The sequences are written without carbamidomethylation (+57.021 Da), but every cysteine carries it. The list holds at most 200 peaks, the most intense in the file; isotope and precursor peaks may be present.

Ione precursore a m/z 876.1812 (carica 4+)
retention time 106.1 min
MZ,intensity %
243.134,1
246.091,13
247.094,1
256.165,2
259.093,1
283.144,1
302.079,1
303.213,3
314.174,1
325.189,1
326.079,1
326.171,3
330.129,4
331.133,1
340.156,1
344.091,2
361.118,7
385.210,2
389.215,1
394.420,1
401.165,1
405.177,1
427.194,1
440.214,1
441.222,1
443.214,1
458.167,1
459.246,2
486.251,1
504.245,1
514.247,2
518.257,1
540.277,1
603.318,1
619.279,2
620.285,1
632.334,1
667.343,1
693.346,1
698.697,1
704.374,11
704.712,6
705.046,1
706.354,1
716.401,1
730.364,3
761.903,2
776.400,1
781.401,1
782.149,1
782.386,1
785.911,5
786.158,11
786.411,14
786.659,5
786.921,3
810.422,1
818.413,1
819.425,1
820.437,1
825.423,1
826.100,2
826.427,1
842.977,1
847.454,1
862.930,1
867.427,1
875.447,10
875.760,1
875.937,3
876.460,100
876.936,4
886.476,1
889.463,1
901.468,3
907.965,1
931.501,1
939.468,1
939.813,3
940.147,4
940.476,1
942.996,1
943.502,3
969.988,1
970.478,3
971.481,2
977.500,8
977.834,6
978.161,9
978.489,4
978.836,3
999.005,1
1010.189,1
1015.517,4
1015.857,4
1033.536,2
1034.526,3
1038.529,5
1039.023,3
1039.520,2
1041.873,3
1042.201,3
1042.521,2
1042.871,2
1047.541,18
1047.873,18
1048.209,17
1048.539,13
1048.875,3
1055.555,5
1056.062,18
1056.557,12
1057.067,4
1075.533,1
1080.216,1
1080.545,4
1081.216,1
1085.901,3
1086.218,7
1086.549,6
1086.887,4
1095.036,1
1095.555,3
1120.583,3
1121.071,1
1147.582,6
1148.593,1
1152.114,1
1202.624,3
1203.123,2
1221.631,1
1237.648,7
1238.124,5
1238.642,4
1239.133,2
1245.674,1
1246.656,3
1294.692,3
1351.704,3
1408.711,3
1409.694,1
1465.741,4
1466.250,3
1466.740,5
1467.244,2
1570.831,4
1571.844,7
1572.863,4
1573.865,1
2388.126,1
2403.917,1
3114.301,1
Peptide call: NMDPLNDNIATLLHQSSDKFVSELWKDVDR with an M+1 precursor
Confidence: 50%
Lower-ranked matches: NMDPLNDNIATLLHQ[+0.9840]SSDKFVSELWKDVDR (confidence 35%)
Taxon: Homo sapiens
Assigned peaks, assuming the first: 389.215 y3, 504.245 y4, 632.334 y5, 818.413 y6, 931.501 y7, 1147.582 y9, 1246.656 y10, 969.988 y16^2+, 1038.529 y17^2+, 1095.036 y18^2+, 730.364 y18^3+, 1237.648 y21^2+, 825.423 y21^3+, 1408.711 y24^2+, 939.468 y24^3+, 1465.741 y25^2+, 977.500 y25^3+, 1570.831 y27^2+, 1047.541 y27^3+, 785.911 y27^4+, 1085.901 y28^3+, 246.091 b2, 361.118 b3, 458.167 b4, 1042.521 y8-18, 810.422 y13-17^2+, 344.091 b3-17, 875.937 parent^4+, 325.189 internal PLN, 326.171 internal DPL, 330.129 internal DVD, 440.214 internal DPLN, 667.343 internal PLNDNI, 247.094 b2 iso1, 331.133 internal DVD iso1, 786.158 y27^4+ iso1, 786.411 y27^4+ iso2, 786.659 y27^4+ iso3, 977.834 y25^3+ iso1, 978.161 y25^3+ iso2, 978.489 y25^3+ iso3, 1039.023 y17^2+ iso1, 1039.520 y17^2+ iso2, 1047.873 y27^3+ iso1, 1048.209 y27^3+ iso2, 1048.539 y27^3+ iso3, 1148.593 y9 iso1, 1466.250 y25^2+ iso1, 1466.740 y25^2+ iso2, 1467.244 y25^2+ iso3

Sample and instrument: Organism(s): Homo sapiens. Recorded for this sample: material: lung tissue; clinical group: lung adenocarcinoma tumor; method: nanoLC-MS/MS, Q Exactive Plus, data-dependent, label-free. The sample was digested using trypsin. Note that fragmentation was by HCD.